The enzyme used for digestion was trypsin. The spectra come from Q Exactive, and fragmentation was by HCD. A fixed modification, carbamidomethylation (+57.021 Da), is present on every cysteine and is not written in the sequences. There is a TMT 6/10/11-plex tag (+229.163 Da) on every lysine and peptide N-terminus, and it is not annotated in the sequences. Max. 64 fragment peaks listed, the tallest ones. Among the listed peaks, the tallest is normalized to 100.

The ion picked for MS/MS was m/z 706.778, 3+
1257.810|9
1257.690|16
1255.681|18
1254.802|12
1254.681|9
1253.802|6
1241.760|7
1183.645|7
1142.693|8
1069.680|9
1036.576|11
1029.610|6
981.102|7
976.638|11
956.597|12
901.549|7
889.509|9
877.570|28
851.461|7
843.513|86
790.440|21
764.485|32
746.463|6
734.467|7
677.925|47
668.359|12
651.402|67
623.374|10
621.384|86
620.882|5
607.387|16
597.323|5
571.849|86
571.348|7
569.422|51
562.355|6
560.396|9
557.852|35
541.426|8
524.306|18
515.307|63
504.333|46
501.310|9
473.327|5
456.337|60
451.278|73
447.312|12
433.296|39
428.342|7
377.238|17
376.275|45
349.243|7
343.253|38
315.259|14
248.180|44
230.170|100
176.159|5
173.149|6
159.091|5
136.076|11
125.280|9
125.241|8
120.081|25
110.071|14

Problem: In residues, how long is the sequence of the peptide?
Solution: A total of 13 residues.

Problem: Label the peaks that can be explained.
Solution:
m/z 376.275: y1
m/z 433.296: y2
m/z 504.333: y3
m/z 651.402: y4
m/z 764.485: y5
m/z 877.570: y6
m/z 976.638: y7
m/z 901.549: b4
m/z 451.278: b4++
m/z 1029.610: b5
m/z 515.307: b5++
m/z 1142.693: b6
m/z 571.849: b6++
m/z 1241.760: b7
m/z 621.384: b7++
m/z 677.925: b8++
m/z 734.467: b9++
m/z 843.513: b11++
m/z 120.081: imm F
m/z 230.170: tag ion

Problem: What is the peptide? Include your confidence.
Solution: AKQDQLVLIFAGK [99%]

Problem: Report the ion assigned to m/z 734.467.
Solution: The signal at m/z 734.467 is annotated b9++: the first 9 residues (AKQDQLVLI), charge 2+.

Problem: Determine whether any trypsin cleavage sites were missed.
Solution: 1 missed, following K2.

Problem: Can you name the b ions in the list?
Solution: b4, b5, b6, b7, b8, b9 and b11.